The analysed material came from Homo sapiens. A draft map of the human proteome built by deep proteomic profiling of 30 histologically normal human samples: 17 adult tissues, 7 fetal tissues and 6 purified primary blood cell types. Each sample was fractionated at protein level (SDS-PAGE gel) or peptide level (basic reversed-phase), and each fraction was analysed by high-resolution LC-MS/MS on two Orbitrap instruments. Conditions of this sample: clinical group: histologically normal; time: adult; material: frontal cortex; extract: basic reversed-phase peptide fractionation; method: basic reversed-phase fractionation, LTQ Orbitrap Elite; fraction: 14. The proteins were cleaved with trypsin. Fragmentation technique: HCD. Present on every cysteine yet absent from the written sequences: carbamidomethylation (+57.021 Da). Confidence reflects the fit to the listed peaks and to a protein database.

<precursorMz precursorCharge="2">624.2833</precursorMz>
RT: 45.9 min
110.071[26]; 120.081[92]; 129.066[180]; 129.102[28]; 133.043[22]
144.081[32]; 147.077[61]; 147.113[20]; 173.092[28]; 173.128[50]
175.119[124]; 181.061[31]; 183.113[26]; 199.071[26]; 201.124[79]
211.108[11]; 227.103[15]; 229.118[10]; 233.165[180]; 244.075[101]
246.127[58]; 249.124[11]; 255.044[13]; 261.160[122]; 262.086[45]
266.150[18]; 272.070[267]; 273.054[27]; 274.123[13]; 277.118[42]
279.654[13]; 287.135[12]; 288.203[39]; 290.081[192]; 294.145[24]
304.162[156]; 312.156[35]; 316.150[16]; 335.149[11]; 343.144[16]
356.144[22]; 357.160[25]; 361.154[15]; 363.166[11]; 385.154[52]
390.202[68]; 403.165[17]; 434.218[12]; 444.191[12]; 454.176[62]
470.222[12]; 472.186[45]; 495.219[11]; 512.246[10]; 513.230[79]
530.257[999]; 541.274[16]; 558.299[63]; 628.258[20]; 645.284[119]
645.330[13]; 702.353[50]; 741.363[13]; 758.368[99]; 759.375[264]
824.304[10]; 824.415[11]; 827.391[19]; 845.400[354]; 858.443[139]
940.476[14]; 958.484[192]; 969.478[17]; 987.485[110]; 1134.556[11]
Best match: ECLSLDPEER [almost certain, 99%]
PTMs: only the fixed ones | Monoisotopic mass: 1246.5500 Da | Error: +1.7 ppm | Intensity explained: 60% | From protein: Nuclear receptor coactivator 7 (NCOA7, Q8NI08) | Position in protein: 438-447 | Taxon: Homo sapiens | Order taken from the database: E1-C2, P7-E8
Interpreted peaks: [(133.043, "C(cam) immonium"), (173.128, "internal LS-CO"), (175.119, "y1"), (183.113, "internal LS-H2O"), (201.124, "internal LS"), (227.103, "internal PE"), (229.118, "internal LD"), (246.127, "internal CL-CO"), (262.086, "a2"), (272.070, "b2-H2O"), (274.123, "internal CL"), (287.135, "y2-NH3"), (290.081, "b2"), (304.162, "y2"), (316.150, "internal SLD"), (343.144, "internal CLS-H2O"), (356.144, "internal PEE"), (361.154, "internal CLS"), (385.154, "b3-H2O"), (403.165, "b3"), (472.186, "b4-H2O"), (512.246, "y4-H2O"), (513.230, "y4-NH3"), (530.257, "y4"), (628.258, "y5-NH3"), (645.284, "y5"), (758.368, "y6"), (827.391, "y7-H2O"), (845.400, "y7"), (940.476, "y8-H2O"), (958.484, "y8")]